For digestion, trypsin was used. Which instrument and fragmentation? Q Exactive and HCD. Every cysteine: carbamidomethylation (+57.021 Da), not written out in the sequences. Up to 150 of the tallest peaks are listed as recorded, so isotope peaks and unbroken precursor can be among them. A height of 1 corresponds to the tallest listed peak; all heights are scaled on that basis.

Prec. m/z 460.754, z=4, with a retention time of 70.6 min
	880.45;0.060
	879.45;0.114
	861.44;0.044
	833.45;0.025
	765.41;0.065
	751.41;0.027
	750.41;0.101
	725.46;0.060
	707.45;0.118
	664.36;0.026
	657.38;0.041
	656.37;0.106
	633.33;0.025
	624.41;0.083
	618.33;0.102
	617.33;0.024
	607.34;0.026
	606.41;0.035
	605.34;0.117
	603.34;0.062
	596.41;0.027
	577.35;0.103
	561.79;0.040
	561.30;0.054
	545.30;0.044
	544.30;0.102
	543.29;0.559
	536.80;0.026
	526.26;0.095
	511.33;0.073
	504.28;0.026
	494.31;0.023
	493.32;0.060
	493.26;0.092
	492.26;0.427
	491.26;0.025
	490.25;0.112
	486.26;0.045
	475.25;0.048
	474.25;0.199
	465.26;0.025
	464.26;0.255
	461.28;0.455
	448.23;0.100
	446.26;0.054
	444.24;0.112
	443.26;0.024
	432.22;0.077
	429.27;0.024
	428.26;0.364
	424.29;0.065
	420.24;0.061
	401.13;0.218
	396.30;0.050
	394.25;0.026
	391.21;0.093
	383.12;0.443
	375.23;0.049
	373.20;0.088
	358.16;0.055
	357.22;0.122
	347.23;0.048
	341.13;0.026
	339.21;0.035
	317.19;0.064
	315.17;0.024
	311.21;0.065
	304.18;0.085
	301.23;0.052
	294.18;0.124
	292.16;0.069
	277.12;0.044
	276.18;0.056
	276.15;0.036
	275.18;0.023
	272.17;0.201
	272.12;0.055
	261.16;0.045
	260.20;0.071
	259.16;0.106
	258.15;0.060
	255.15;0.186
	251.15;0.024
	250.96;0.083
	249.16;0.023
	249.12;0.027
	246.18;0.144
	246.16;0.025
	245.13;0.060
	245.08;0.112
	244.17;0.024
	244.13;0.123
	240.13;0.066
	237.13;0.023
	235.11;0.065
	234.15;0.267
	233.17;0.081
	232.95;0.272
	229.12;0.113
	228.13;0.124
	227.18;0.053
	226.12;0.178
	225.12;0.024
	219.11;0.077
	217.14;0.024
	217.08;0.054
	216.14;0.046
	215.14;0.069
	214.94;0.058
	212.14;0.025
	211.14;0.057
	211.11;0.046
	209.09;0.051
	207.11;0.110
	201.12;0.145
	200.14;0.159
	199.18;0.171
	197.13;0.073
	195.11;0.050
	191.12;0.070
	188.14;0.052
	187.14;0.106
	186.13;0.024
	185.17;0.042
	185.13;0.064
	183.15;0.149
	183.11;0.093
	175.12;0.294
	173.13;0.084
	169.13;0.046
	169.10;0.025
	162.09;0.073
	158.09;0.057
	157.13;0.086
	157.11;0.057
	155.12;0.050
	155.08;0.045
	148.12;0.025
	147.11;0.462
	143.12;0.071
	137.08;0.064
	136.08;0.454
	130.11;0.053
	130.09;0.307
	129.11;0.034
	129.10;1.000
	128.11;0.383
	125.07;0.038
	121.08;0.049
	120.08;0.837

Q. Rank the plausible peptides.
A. RFSTIIDKEFLDEVK 99%

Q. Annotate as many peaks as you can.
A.
  120.08 F immonium
  121.08 F immonium isotope
  129.10 y(1)-18
  130.09 y(1)-17
  130.11 y(1)-18 isotope
  147.11 y(1)
  148.12 y(1) isotope
  246.18 y(2)
  276.18 a(2)
  304.18 b(2)
  357.22 y(3)-18
  358.16 int(LDE)
  373.20 b(3)-18
  375.23 y(3)
  391.21 b(3)
  464.26 a(4)
  465.26 a(4) isotope
  474.25 b(4)-18
  475.25 b(4)-18 isotope
  486.26 int(IDKE)
  490.25 y(4)
  492.26 b(4)
  493.26 b(4) isotope
  504.28 y(8)(2+)
  536.80 b(9)-18(2+)
  561.79 y(9)(2+)
  577.35 a(5)
  603.34 y(5)
  605.34 b(5)
  618.33 y(10)(2+)
  750.41 y(6)
  751.41 y(6) isotope
  833.45 b(7)
  861.44 y(7)-18
  879.45 y(7)
  880.45 y(7) isotope

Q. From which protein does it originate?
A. Membrane protein, putative (TDE_0469, Q73QH4), residues 80 to 94.

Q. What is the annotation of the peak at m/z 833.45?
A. At m/z 833.45: b(7), corresponding to the first 7 residues (RFSTIID), charge 1+.